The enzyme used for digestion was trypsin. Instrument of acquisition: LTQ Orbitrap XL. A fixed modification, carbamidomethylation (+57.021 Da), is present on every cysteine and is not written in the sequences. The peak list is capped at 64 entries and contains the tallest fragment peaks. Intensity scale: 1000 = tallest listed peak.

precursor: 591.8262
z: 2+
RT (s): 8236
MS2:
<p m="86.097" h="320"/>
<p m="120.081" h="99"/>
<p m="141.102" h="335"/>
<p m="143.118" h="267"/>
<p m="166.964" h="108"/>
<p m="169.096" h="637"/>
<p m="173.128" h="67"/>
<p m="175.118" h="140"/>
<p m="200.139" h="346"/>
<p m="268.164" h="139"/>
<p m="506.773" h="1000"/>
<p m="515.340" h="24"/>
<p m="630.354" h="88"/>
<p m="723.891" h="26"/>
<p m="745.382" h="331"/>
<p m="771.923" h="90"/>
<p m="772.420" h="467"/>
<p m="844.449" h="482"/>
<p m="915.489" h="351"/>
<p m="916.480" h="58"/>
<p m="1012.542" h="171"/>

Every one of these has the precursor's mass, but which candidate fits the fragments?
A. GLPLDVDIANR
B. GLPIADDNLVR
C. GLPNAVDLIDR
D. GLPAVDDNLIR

D = GLPAVDDNLIR.

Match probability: 99%
Peaks accounted for:
- y1 +R, 175.118
- y5, 630.354
- y6 +D, 745.382
- y7 +V, 844.449
- y8 +A, 915.489
- y9 +P, 1012.542
- y9++, 506.773
- b3 +GLP, 268.164
- a2, 143.118
- int. PA-CO, 141.102
- int. PA, 169.096
- immonium L/I, 86.097